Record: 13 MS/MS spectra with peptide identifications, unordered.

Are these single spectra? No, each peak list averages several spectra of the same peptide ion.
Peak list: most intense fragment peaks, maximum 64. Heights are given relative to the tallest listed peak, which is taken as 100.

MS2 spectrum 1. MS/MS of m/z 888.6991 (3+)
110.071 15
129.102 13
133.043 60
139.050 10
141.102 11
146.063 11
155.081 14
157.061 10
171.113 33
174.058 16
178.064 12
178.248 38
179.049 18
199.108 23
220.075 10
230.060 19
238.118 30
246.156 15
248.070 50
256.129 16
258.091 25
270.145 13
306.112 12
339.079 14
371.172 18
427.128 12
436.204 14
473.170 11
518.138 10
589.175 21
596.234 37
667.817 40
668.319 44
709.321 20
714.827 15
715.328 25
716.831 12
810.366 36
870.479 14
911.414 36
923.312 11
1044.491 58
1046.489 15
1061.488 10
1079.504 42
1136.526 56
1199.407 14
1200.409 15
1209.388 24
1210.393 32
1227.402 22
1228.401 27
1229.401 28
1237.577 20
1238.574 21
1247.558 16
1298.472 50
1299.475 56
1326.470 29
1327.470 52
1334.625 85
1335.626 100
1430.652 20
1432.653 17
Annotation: 436.204 y4, 596.234 y5, 709.321 y6, 810.366 y7, 911.414 y8, 1079.504 y10, 1136.526 y11, 1237.577 y12, 1334.625 y13, 667.817 y13^2, 129.102 y1-H2O, 1061.488 y10-H2O, 238.118 internal PTG-H2O, 256.129 internal PTG, 270.145 internal PAT, 133.043 immonium C(cam), 668.319 y13^2 M+1, 1238.574 y12 M+1, 1335.626 y13 M+1
Interpretation: M(+15.99)DC(+57.02)C(+57.02)ASRSC(+57.02)SVPTGPATTIC(+57.02)SSDK
Confidence: 0.90
Other possibilities: n/a
Cleavages seen: 9 of 23; Organism: Homo sapiens

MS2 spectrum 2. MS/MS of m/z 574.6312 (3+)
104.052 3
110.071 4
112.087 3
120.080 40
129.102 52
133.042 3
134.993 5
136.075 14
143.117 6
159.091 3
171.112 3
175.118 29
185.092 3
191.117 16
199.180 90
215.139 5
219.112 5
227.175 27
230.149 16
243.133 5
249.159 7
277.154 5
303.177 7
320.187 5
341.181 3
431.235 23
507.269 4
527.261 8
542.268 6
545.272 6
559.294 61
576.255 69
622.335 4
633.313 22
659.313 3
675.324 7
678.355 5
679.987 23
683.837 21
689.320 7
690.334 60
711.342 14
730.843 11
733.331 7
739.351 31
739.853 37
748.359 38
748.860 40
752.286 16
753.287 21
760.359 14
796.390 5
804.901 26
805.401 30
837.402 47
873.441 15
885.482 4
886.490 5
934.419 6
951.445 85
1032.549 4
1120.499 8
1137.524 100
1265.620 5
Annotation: 175.118 y1, 303.177 y2, 431.235 y3, 559.294 y4, 690.334 y5, 837.402 y6, 951.445 y7, 1137.524 y8, 1265.620 y9, 633.313 y9^2, 683.837 y10^2, 748.359 y11^2, 804.901 y12^2, 227.175 b2, 885.482 b7, 1032.549 b8, 542.268 y4-NH3, 934.419 y7-NH3, 1120.499 y8-NH3, 675.324 y10-NH3^2, 739.351 y11-H2O^2, 796.390 y12-NH3^2, 199.180 a2, 215.139 internal LE-CO, 230.149 internal TK, 243.133 internal LE, 545.272 internal ETKW, 104.052 immonium M, 112.087 immonium R-NH3, 120.080 immonium F, 159.091 immonium W, 739.853 y11-H2O^2 M+1, 748.860 y11^2 M+1, 805.401 y12^2 M+1, 886.490 b7 M+1
Interpretation: LLETKWNFMQQQR
Confidence: 0.99
Other possibilities: n/a
Cleavages seen: 12 of 12; Organism: Homo sapiens

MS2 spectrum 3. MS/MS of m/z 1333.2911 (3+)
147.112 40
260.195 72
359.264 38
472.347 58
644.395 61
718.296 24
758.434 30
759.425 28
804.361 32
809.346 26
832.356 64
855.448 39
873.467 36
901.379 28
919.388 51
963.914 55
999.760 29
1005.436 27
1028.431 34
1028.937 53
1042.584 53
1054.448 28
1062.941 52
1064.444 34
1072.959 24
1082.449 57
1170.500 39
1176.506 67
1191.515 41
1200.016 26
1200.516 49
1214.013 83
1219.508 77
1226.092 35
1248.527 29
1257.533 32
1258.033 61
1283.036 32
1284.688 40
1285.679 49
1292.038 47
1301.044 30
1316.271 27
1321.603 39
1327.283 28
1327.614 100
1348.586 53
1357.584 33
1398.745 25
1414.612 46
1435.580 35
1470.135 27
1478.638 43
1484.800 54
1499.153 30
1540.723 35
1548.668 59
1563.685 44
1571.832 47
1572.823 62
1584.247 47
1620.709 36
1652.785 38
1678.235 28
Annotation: 147.112 y1, 260.195 y2, 359.264 y3, 472.347 y4, 644.395 y6, 758.434 y7, 1042.584 y10, 1284.688 y12, 1484.800 y14, 1571.832 y15, 832.356 b8, 919.388 b9, 1082.449 b10, 1219.508 b11, 1435.580 b13, 718.296 b13^2, 1548.668 b14, 963.914 b17^2, 1028.431 b18^2, 1214.013 b21^2, 1257.533 b22^2, 1301.044 b23^2, 1357.584 b24^2, 1414.612 b25^2, 1478.638 b26^2, 1563.685 b28^2, 1620.709 b29^2, 855.448 y8-NH3, 901.379 b9-H2O, 1064.444 b10-H2O, 809.346 b15-H2O^2, 1062.941 b19-H2O^2, 1248.527 b22-H2O^2, 1292.038 b23-H2O^2, 1348.586 b24-H2O^2, 1470.135 b26-NH3^2, 804.361 a8, 1054.448 a10, 1191.515 a11, 1327.283 parent-H2O^3, 1327.614 parent-NH3^3, 759.425 y7 M+1, 1028.937 b18^2 M+1, 1258.033 b22^2 M+1, 1285.679 y12 M+1, 1572.823 y15 M+1
Interpretation: AGSYTSQHSYHSELSYQESFHSSINQGLNNGDLVLK
Confidence: 0.99
Other possibilities: n/a
Cleavages seen: 21 of 35; Organism: Homo sapiens

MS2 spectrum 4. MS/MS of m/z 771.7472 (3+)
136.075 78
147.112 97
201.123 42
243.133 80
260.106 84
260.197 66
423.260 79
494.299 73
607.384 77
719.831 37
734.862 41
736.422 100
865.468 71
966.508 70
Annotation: 147.112 y1, 260.197 y2, 494.299 y4, 607.384 y5, 736.422 y6, 865.468 y7, 966.508 y8, 243.133 internal EL, 136.075 immonium Y
Interpretation: GSFGKVMLADRKGTEELYAIK
Confidence: 0.90
Other possibilities: n/a
Cleavages seen: 7 of 20; Organism: Homo sapiens

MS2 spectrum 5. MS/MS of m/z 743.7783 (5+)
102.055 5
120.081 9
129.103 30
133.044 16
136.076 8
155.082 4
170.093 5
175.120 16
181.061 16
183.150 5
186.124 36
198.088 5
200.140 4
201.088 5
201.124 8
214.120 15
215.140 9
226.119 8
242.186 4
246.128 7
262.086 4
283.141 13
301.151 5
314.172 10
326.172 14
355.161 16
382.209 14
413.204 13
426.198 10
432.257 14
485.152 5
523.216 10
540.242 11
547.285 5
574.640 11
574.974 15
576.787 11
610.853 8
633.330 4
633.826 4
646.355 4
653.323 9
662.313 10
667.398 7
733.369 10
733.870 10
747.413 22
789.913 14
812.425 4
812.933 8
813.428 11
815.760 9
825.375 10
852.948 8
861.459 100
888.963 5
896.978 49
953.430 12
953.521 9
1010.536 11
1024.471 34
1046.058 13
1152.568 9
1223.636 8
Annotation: 175.120 y1, 610.853 y11^2, 667.398 y12^2, 747.413 y13^2, 812.933 y14^2, 861.459 y15^2, 574.640 y15^3, 896.978 y16^2, 953.521 y17^2, 1010.536 y18^2, 1046.058 y19^2, 815.760 y23^3, 214.120 b2, 301.151 b3, 812.425 b8, 852.948 y15-NH3^2, 283.141 b3-H2O, 382.209 b4-H2O, 186.124 a2, 155.082 internal PG, 201.088 internal AE, 226.119 internal QP, 326.172 internal PID, 355.161 internal PGAE, 413.204 internal SPID, 426.198 internal PGAEA, 540.242 internal PGAEAN, 102.055 immonium E, 133.044 immonium C(cam), 574.974 y15^3 M+1, 813.428 y14^2 M+1
Interpretation: NVSVSPIDIGC(+57.02)QPGAEANIAPMC(+57.02)LLANVAHANRVR
Confidence: 0.90
Other possibilities: n/a
Cleavages seen: 14 of 34; Organism: Homo sapiens

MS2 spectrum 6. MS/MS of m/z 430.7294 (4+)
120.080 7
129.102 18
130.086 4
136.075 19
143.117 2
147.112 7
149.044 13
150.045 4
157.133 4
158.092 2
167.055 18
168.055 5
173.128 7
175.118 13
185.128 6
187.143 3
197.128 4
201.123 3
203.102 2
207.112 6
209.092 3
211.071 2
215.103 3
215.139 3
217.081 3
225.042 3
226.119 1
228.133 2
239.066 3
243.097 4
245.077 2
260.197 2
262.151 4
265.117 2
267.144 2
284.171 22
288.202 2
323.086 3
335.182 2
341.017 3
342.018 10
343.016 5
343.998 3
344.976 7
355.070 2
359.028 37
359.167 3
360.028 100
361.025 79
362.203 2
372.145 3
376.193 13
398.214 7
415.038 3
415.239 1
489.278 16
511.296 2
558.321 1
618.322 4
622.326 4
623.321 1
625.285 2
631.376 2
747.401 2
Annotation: 175.118 y1, 262.151 y2, 376.193 y3, 489.278 y4, 618.322 y5, 158.092 y1-NH3, 359.167 y3-NH3
Interpretation: RKVEM(+15.99)WQKELNSR
Confidence: 0.90
Other possibilities: n/a
Cleavages seen: 5 of 12; Organism: Homo sapiens

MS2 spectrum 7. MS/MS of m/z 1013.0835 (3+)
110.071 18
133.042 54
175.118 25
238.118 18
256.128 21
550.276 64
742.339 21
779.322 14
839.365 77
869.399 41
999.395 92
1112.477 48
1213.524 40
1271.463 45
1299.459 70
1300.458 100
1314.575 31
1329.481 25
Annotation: 175.118 y1, 550.276 y4, 839.365 y7, 999.395 y8, 1112.477 y9, 1213.524 y10, 1314.575 y11, 869.399 y16^2, 1300.458 b11, 238.118 internal PTG-H2O, 256.128 internal PTG, 133.042 immonium C(cam)
Interpretation: M(+15.99)DC(+57.02)C(+57.02)ASRGC(+57.02)SVPTGPATTIC(+57.02)SSDKSC(+57.02)R
Confidence: 0.90
Other possibilities: n/a
Cleavages seen: 8 of 26; Organism: Homo sapiens

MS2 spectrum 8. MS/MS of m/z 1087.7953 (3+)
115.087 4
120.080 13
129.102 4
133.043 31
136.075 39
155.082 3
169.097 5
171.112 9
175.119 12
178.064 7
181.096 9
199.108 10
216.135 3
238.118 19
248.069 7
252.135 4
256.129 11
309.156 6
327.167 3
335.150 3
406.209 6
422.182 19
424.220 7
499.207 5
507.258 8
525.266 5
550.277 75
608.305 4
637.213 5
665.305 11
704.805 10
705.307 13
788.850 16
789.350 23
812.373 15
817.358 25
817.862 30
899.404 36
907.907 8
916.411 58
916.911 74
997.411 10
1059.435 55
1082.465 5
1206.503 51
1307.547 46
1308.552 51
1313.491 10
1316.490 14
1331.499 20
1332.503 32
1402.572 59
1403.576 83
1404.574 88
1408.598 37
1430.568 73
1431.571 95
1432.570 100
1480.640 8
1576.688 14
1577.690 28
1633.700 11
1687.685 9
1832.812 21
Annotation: 175.119 y1, 335.150 y2, 422.182 y3, 550.277 y4, 665.305 y5, 812.373 y6, 899.404 y7, 1059.435 y8, 1206.503 y9, 1307.547 y10, 1408.598 y11, 704.805 y11^2, 1576.688 y13, 788.850 y13^2, 1633.700 y14, 817.358 y14^2, 916.411 y16^2, 997.411 b7, 499.207 b7^2, 1331.499 b10, 1430.568 b11, 1313.491 b10-H2O, 1402.572 a11, 155.082 internal GP, 169.097 internal PA, 171.112 internal PT-CO, 181.096 internal PT-H2O, 199.108 internal PT, 216.135 internal KS, 238.118 internal PTG-H2O, 248.069 internal SC(+57.02), 256.129 internal PTG, 327.167 internal TGPA, 424.220 internal PTGPA, 525.266 internal PTGPAT, 120.080 immonium F, 133.043 immonium C(cam), 136.075 immonium Y, 705.307 y11^2 M+1, 789.350 y13^2 M+1, 817.862 y14^2 M+1, 916.911 y16^2 M+1, 1308.552 y10 M+1, 1403.576 a11 M+1, 1404.574 a11 M+2, 1431.571 b11 M+1, 1432.570 b11 M+2
Interpretation: (+42.01)-MYC(+57.02)C(+57.02)ALRSC(+57.02)SVPTGPATTFC(+57.02)SFDKSC(+57.02)R
Confidence: 0.99
Other possibilities: n/a
Cleavages seen: 16 of 26; Organism: Homo sapiens

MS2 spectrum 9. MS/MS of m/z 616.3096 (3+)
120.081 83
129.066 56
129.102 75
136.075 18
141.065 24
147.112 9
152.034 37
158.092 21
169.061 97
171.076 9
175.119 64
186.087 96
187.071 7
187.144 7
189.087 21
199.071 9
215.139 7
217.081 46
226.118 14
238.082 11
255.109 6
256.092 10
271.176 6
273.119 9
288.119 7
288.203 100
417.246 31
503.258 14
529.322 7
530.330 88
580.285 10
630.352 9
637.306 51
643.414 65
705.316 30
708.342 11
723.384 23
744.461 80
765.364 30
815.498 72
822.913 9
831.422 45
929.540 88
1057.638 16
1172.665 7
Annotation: 175.119 y1, 288.203 y2, 417.246 y3, 530.330 y4, 643.414 y5, 744.461 y6, 815.498 y7, 929.540 y8, 1057.638 y9, 529.322 y9^2, 1172.665 y10, 630.352 y11^2, 723.384 y13^2, 831.422 y15^2, 186.087 b2, 273.119 b3, 271.176 y2-NH3, 822.913 y15-NH3^2, 169.061 b2-NH3, 255.109 b3-H2O, 256.092 b3-NH3, 158.092 a2, 187.071 internal AD, 187.144 internal TI-CO, 189.087 internal SE-CO, 199.071 internal SE-H2O, 215.139 internal TI, 217.081 internal SE, 288.119 internal SEA
Interpretation: GQSEADSDKNATILELR
Confidence: 0.99
Other possibilities: n/a
Cleavages seen: 14 of 16

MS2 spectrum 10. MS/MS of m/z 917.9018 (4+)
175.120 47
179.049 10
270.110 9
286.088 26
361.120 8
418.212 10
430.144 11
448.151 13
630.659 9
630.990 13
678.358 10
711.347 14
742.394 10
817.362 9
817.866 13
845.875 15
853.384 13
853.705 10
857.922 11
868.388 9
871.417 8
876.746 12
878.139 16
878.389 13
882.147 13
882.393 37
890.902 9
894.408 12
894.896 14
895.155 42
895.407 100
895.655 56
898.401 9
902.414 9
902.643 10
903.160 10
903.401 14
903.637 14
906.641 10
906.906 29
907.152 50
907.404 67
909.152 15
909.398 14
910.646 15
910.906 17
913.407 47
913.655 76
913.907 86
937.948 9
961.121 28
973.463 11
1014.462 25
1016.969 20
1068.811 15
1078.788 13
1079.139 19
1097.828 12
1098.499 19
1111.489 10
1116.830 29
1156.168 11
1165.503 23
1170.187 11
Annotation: 175.120 y1, 678.358 y6, 711.347 y12^2, 876.746 y23^3, 882.147 y31^4, 361.120 b3, 448.151 b4, 1078.788 b29^3, 1165.503 b31^3, 418.212 y3-NH3, 857.922 y15-NH3^2, 937.948 y16-NH3^2, 973.463 y17-NH3^2, 1016.969 y18-NH3^2, 286.088 b2-H2O, 430.144 b4-H2O, 913.407 parent-H2O^4, 913.655 parent-NH3^4, 882.393 y31^4 M+1, 913.907 parent-NH3^4 M+1, 1079.139 b29^3 M+1
Interpretation: (+42.01)-TC(+57.02)GSYC(+57.02)GGRAFSC(+57.02)ISAC(+57.02)GPRPGRC(+57.02)C(+57.02)ITAAPYR
Confidence: 0.90
Other possibilities: n/a
Cleavages seen: 8 of 31; Organism: Homo sapiens

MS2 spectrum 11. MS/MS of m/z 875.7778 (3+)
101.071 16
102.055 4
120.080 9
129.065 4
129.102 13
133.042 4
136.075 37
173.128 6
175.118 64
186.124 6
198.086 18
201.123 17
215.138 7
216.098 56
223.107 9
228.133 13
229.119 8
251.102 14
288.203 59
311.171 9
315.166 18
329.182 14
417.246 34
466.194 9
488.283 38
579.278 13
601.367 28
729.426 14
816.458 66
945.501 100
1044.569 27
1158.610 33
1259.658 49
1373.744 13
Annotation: 175.118 y1, 288.203 y2, 417.246 y3, 488.283 y4, 601.367 y5, 729.426 y6, 816.458 y7, 945.501 y8, 1044.569 y9, 1158.610 y10, 1259.658 y11, 251.102 b2, 466.194 b4, 579.278 b5, 223.107 a2, 173.128 internal LS-CO, 198.086 internal SQ-H2O, 201.123 internal LS, 215.138 internal IT, 216.098 internal SQ, 229.119 internal VE, 311.171 internal SQL-H2O, 315.166 internal TNV, 329.182 internal SQL, 101.071 immonium Q, 102.055 immonium E, 136.075 immonium Y
Interpretation: YSSQLSQMQSLITNVESQLAEIR
Confidence: 0.99
Other possibilities: n/a
Cleavages seen: 14 of 22

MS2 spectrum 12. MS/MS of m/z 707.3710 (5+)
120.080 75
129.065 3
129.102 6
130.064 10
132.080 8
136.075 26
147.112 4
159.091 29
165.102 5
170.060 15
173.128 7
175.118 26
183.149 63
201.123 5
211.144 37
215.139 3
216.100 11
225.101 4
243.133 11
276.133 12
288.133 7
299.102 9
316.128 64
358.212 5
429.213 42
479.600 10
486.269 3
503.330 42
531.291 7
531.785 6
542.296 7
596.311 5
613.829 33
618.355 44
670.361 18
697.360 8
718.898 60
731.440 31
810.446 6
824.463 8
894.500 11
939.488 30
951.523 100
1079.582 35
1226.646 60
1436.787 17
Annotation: 175.118 y1, 503.330 y4, 618.355 y5, 731.440 y6, 894.500 y7, 951.523 y8, 1079.582 y9, 1226.646 y10, 613.829 y10^2, 1436.787 y12, 718.898 y12^2, 479.600 y12^3, 316.128 b2, 429.213 b3, 542.296 b4, 670.361 b5, 531.291 y9-H2O^2, 531.785 y9-NH3^2, 288.133 a2, 173.128 internal SL-CO, 183.149 internal PI-CO, 201.123 internal SL, 211.144 internal PI, 215.139 internal EL-CO, 243.133 internal EL, 276.133 internal FQ, 358.212 internal PIF, 486.269 internal PIFQ, 120.080 immonium F, 136.075 immonium Y, 159.091 immonium W
Interpretation: WELLQQM(+15.99)NVDTRPINLEPIFQGYIDSLKR
Confidence: 0.90
Other possibilities: n/a
Cleavages seen: 13 of 28

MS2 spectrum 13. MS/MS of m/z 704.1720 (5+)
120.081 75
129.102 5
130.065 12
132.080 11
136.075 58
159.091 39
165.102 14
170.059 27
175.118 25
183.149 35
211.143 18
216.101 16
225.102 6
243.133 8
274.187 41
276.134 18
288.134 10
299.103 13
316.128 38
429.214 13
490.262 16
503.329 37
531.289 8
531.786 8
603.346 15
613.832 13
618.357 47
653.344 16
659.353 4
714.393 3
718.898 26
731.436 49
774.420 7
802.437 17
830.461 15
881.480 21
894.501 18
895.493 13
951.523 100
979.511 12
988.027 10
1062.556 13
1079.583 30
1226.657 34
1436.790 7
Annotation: 175.118 y1, 503.329 y4, 618.357 y5, 731.436 y6, 894.501 y7, 951.523 y8, 1079.583 y9, 1226.657 y10, 613.832 y10^2, 1436.790 y12, 718.898 y12^2, 316.128 b2, 429.214 b3, 1062.556 y9-NH3, 531.289 y9-H2O^2, 531.786 y9-NH3^2, 774.420 y13-H2O^2, 288.134 a2, 183.149 internal PI-CO, 211.143 internal PI, 243.133 internal EL, 276.134 internal FQ, 120.081 immonium F, 136.075 immonium Y, 159.091 immonium W, 895.493 y7 M+1
Interpretation: WELLQQMNVDTRPINLEPIFQGYIDSLKR
Confidence: 0.90
Other possibilities: n/a
Cleavages seen: 11 of 28

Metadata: Sampled organism(s): Homo sapiens. The method of fragmentation was HCD.